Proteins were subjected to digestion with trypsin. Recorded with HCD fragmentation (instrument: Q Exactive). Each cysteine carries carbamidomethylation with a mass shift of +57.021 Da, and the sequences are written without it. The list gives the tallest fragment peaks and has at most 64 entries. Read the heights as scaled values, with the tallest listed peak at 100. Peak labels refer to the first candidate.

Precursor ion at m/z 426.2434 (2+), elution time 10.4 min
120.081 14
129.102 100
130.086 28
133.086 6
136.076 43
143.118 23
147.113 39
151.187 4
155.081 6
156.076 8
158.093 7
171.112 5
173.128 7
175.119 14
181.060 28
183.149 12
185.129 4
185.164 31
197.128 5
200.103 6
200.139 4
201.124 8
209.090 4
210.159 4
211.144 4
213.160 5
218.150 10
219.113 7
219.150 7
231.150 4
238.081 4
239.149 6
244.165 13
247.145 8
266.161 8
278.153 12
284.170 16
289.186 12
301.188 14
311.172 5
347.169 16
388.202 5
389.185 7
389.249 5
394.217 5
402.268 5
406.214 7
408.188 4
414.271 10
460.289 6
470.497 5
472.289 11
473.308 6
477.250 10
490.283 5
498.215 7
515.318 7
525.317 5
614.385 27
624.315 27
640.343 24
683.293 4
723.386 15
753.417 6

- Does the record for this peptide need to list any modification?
  No reportable modification.

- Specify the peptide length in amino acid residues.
  Peptide length = 7 residues.

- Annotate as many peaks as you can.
  147.113 is y1 +K, 278.153 is y2 +M, 406.214 is y3 +Q, 477.250 is y4 +A, 624.315 is y5 +F, 723.386 is y6 +V, 129.102 is y1-H2O, 130.086 is y1-NH3, 388.202 is y3-H2O, 389.185 is y3-NH3, 210.159 is b2-H2O, 211.144 is b2-NH3, 347.169 is FAQ internal, 120.081 is F immonium

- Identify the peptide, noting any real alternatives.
  #1 KVFAQMK 99%